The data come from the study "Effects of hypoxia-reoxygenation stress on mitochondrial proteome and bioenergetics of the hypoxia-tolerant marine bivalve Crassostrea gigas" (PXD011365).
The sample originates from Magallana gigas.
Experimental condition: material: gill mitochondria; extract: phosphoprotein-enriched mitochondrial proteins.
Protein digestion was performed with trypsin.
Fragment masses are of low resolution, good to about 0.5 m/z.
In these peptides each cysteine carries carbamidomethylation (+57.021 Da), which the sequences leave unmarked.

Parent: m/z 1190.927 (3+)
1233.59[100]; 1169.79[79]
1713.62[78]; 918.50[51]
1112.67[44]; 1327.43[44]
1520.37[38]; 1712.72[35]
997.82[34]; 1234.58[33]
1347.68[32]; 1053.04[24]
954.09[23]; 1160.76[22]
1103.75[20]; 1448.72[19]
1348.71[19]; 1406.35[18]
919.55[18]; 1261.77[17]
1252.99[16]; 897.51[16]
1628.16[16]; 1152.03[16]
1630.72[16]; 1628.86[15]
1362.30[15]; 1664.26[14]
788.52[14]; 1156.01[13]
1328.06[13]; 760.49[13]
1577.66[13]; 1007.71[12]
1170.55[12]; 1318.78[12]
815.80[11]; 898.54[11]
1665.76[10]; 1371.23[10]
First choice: DVFQAAGVPVKFEEIYLSETNPSMSANLDTAVK
Match probability: 90%
Alternatives: none
PTMs: none
Molecular formula: C159H248N38O53S
Calculated monoisotopic mass: 3569.7600 Da
Intensity explained: 71%
Cleavages seen: 13 of 32
Stretches of unproven order: D1-V8, P9-I15, P22-S23, S25-A26, N27-T30, A31-V32
Matched peaks: [(760.49, "y7"), (788.52, "b8"), (897.51, "b16^2"), (918.50, "y9"), (919.55, "y9 isotope"), (954.09, "b17^2"), (997.82, "b18^2"), (1053.04, "b19-H2O^2"), (1103.75, "b20-H2O^2"), (1112.67, "b11 or b20^2"), (1160.76, "b21-H2O^2"), (1169.79, "b21^2"), (1233.59, "y12"), (1234.58, "y12 isotope"), (1261.77, "b23^2"), (1327.43, "b24^2"), (1347.68, "y13"), (1348.71, "y13 isotope"), (1406.35, "b26^2"), (1448.72, "y14"), (1577.66, "y15 or b29^2"), (1628.16, "b30^2"), (1630.72, "b15"), (1712.72, "b32^2")]